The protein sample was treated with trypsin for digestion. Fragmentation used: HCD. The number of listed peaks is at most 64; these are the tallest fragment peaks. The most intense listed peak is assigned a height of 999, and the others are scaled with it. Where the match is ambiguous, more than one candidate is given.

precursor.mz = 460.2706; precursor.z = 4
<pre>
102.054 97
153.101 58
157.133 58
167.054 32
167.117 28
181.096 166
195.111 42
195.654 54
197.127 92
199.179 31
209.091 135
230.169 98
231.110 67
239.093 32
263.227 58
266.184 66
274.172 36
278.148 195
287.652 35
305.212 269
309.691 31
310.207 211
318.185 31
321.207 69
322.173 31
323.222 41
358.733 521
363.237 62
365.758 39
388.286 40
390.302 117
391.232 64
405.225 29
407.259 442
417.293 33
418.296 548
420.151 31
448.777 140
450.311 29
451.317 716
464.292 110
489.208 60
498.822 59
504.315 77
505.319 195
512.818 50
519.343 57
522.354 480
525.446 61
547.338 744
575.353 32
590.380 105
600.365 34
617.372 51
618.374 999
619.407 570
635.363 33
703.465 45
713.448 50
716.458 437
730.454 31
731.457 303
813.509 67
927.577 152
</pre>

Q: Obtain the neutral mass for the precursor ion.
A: 1837.053 Da; that is (m/z − 1.00728) times 4.

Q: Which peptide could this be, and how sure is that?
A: [TMTpro]-LEAIIT[Phospho]PPPAK[TMTpro]
Confidence: 99%

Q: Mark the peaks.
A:
y1	451.317
y2	522.354
y3	619.407
y3++	310.207
y4	716.458
y4++	358.733
y5	813.509
y5++	407.259
b1	418.296
b2	547.338
b3	618.374
b4	731.457
y6-H3PO4++	448.777
y7-H3PO4++	505.319
b3-H2O	600.365
b4-H2O	713.448
b6-H3PO4	927.577
a1	390.302
a2	519.343
a3	590.380
a4	703.465
int. PP-CO	167.117
int. PP	195.111
int. IT[Phospho]PP	489.208
Imm-E	102.054
whole tag	305.212

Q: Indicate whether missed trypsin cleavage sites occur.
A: None were missed.

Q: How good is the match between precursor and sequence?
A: With a calculated m/z of 460.2726, the error comes to -4.3 ppm.

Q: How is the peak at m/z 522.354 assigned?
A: The peak at m/z 522.354 is assigned to y2, which represents the last 2 residues (AK), charge 1+.